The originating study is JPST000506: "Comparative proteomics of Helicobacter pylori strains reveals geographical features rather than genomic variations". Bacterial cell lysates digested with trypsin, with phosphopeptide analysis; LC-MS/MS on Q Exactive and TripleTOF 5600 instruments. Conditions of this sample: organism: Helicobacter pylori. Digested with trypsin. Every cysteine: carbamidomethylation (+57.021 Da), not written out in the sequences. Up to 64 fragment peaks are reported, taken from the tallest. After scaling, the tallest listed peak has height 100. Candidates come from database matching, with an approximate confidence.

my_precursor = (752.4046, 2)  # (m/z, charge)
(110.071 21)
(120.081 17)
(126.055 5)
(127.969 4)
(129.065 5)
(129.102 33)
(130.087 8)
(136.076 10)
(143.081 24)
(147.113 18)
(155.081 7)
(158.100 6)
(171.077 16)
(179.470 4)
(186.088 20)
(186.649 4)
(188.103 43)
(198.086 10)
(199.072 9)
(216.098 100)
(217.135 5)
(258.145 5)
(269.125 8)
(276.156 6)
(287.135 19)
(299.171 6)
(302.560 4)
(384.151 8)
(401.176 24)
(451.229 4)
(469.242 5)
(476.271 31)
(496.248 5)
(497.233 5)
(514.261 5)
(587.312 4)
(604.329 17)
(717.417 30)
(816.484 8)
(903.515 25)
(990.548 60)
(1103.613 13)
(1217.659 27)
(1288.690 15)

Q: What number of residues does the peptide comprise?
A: Residue count: 14.

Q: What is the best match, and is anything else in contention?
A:
1. NTANLSSVLQSLEK (confidence 0.99)

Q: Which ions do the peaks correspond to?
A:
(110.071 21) ?
(120.081 17) ?
(126.055 5) ?
(127.969 4) ?
(129.065 5) ?
(129.102 33) y1-H2O
(130.087 8) y1-NH3
(136.076 10) ?
(143.081 24) ?
(147.113 18) y1
(155.081 7) ?
(158.100 6) ?
(171.077 16) ?
(179.470 4) ?
(186.088 20) int. AN
(186.649 4) ?
(188.103 43) a2
(198.086 10) b2-H2O
(199.072 9) b2-NH3
(216.098 100) b2
(217.135 5) ?
(258.145 5) y2-H2O
(269.125 8) b3-H2O
(276.156 6) y2
(287.135 19) b3
(299.171 6) int. ANL
(302.560 4) ?
(384.151 8) b4-NH3
(401.176 24) b4
(451.229 4) ?
(469.242 5) ?
(476.271 31) y4
(496.248 5) b5-H2O
(497.233 5) b5-NH3
(514.261 5) b5
(587.312 4) y5-NH3
(604.329 17) y5
(717.417 30) y6
(816.484 8) y7
(903.515 25) y8
(990.548 60) y9
(1103.613 13) ?
(1217.659 27) y11
(1288.690 15) ?

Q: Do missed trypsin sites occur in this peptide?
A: None.

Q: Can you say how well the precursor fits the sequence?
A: Taking 752.4043 as the calculated m/z, the error equals +0.4 ppm.

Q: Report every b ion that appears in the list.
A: b2, b3, b4 and b5.